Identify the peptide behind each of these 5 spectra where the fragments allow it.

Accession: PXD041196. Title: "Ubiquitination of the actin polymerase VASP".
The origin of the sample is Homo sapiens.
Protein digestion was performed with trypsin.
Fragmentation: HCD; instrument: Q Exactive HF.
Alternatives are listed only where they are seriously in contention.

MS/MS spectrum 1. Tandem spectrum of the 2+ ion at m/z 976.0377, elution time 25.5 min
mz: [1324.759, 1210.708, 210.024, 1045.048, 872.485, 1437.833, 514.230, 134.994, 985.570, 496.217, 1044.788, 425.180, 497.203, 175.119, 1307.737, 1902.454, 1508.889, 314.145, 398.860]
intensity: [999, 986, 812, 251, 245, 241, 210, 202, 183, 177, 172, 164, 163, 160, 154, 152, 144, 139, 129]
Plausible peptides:
1) EANQAINPKLLQLVEDR | fairly high
Modified residues: none | Monoisotopic mass: 1950.0534 Da
Assigned peaks:
1324.759  y11
1210.708  y10
872.485  y7
1437.833  y12
514.230  b5
985.570  y8
496.217  b5-H2O
425.180  b4-H2O
497.203  b5-NH3
175.119  y1
1307.737  y11-NH3
1508.889  y13
314.145  int(ANQ)

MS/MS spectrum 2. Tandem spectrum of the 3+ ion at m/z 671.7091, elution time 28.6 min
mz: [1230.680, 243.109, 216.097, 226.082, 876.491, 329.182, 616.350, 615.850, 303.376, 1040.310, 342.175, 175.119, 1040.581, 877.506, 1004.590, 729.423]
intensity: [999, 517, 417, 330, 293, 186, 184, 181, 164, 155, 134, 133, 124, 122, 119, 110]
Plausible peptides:
1) NQVSQLLPEKFAEQLIR | fairly high
Modified residues: none | Monoisotopic mass: 2012.1055 Da
Assigned peaks:
1230.680  y10
243.109  b2
216.097  int(SQ)
226.082  b2-NH3
876.491  y7
329.182  int(SQL)
616.350  y10^2 isotope
615.850  y10^2
342.175  b3
175.119  y1
1004.590  y8
729.423  y6

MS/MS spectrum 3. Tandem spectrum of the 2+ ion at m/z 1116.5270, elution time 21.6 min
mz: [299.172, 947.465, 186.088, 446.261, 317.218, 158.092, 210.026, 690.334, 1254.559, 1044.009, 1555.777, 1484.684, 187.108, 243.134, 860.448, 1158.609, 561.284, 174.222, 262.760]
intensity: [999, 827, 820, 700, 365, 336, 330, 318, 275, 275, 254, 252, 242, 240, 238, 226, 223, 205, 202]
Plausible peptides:
1) NALESYAFNM[+15.9949]KSAVEDEGLK | fairly high
Modified residues: oxidation on M10 | Monoisotopic mass: 2231.0416 Da
Assigned peaks:
299.172  b3
947.465  y9
186.088  b2
446.261  y4
317.218  y3
158.092  a2
690.334  y6
243.134  int(LE)
860.448  y8
1158.609  y11-CH4SO
561.284  y5

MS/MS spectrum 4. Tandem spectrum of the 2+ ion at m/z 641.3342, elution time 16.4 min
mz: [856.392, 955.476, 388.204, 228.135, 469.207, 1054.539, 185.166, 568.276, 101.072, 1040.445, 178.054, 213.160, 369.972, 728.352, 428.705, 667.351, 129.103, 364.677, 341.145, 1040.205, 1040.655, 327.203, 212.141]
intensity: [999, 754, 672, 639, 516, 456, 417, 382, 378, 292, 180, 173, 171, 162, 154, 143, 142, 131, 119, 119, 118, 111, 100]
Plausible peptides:
1) NIVLSGGSTMFR | low
Assigned peaks:
955.476  y9
228.135  b2
1054.539  y10
327.203  b3

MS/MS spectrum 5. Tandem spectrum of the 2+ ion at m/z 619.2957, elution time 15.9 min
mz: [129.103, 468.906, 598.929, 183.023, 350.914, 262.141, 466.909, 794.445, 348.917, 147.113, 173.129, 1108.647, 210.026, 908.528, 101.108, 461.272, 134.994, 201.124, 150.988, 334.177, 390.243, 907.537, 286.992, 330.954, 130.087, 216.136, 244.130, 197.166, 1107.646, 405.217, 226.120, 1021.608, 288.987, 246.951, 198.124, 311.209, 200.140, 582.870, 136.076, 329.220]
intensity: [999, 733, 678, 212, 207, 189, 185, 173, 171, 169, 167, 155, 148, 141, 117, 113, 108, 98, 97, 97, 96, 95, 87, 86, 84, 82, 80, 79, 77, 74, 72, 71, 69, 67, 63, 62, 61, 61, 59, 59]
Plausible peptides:
1) KDAEAWFNEK | low
Assigned peaks:
129.103  y1-H2O
147.113  y1
101.108  a1
130.087  y1-NH3
216.136  a2
244.130  b2
226.120  b2-H2O